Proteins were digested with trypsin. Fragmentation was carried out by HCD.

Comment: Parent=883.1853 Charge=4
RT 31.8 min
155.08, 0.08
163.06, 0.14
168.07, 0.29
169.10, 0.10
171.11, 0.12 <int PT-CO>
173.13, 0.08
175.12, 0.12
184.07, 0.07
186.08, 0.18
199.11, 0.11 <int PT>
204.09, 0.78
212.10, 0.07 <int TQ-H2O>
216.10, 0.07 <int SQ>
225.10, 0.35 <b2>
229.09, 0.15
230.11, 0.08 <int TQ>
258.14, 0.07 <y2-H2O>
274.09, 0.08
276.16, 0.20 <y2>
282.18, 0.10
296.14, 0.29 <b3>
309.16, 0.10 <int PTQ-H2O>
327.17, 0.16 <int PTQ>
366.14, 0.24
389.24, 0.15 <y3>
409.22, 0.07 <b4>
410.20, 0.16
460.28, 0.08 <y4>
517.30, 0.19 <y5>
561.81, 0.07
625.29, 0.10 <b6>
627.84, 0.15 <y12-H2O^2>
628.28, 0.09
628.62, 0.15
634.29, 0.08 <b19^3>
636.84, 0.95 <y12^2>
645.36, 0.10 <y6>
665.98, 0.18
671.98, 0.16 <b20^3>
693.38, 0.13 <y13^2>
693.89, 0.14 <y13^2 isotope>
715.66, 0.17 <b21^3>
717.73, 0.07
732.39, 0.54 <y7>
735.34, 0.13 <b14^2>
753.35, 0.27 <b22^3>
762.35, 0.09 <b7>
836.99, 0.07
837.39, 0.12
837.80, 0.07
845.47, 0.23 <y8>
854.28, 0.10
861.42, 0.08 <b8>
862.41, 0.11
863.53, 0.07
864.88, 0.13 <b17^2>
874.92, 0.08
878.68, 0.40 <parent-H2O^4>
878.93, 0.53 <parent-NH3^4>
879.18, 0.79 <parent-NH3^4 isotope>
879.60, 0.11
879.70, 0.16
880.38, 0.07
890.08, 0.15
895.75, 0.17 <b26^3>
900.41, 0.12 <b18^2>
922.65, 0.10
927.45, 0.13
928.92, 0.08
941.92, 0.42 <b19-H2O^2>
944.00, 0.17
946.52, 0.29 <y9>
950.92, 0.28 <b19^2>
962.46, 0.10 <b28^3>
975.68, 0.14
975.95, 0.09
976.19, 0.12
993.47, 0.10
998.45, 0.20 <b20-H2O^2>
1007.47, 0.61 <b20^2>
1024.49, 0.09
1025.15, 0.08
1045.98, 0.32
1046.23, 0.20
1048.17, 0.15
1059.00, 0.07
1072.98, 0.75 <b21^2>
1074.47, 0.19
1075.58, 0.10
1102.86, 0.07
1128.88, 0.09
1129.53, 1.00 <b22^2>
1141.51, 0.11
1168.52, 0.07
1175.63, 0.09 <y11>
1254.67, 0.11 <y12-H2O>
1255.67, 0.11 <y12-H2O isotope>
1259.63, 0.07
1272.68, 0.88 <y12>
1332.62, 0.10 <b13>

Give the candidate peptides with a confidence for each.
{"SHAISEHVEDAGVHSGDATLMLPTQTISQGAIEK": "confident, 99%"}